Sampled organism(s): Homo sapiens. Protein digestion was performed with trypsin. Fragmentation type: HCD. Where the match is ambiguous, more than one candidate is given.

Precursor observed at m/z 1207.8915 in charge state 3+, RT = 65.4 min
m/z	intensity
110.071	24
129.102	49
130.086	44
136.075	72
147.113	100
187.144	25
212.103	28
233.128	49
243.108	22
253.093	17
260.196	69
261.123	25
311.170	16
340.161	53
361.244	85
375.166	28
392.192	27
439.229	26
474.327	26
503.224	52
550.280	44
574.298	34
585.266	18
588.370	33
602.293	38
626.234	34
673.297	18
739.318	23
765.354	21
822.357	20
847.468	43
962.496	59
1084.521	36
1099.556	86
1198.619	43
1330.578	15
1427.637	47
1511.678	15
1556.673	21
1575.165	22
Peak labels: 110.071 -> imm H | 129.102 -> y1-18 | 130.086 -> y1-17 | 136.075 -> imm Y | 147.113 -> y1 | 212.103 -> PN internal | 233.128 -> a2 | 243.108 -> NQ internal | 253.093 -> HD internal | 260.196 -> y2 | 261.123 -> b2 | 340.161 -> PNQ internal | 361.244 -> y3 | 375.166 -> b3 | 439.229 -> PNQV internal | 474.327 -> y4 | 503.224 -> b4 | 550.280 -> y9^2 | 574.298 -> a5 | 585.266 -> b5-17 | 588.370 -> y5 | 602.293 -> b5 | 765.354 -> b6 | 847.468 -> y7 | 962.496 -> y8 | 1084.521 -> b8 | 1099.556 -> y9 | 1198.619 -> y10 | 1330.578 -> b21^2 | 1427.637 -> b11 | 1556.673 -> b12
Shortlist:
1. YPNQVYYRPMDEYSNQNNFVHDC[Carbamidomethyl]VNITIK 0.99
Mods: carbamidomethylation on C23 | Molecular formula: C160H233N43O50S2 | Intensity explained: 87% | Bond coverage: 17 of 28